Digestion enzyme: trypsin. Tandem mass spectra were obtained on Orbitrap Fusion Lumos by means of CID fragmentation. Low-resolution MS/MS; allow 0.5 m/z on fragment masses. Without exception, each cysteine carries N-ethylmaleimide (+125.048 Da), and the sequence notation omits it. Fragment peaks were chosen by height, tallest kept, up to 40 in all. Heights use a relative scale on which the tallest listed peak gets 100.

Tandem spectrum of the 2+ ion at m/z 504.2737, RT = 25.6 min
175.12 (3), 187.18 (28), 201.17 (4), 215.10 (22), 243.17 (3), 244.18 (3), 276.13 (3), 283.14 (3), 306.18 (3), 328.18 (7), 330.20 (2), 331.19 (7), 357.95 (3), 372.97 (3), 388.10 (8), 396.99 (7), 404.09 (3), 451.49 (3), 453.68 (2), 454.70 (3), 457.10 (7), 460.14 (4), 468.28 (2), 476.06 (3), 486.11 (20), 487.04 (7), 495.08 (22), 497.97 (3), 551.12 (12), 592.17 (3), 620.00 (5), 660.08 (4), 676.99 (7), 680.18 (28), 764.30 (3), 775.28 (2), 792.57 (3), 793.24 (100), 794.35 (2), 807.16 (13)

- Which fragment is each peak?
  y_2 +PK (244.18), y_3 +S (331.19), y_4 +G (388.10), y_5 +Y (551.12), y_5²⁺ (276.13), y_6 +E (680.18), y_7 +L (793.24), b_2 +TL (215.10), b_3 +L (328.18), b_4 +E (457.10), b_7 +YGS (764.30), y_7-H2O (775.28), a_2 (187.18), a_5 (592.17), prec-H2O²⁺ (495.08), y_7+i (794.35)

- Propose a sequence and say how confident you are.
  TLLEYGSPK, almost certain, 99%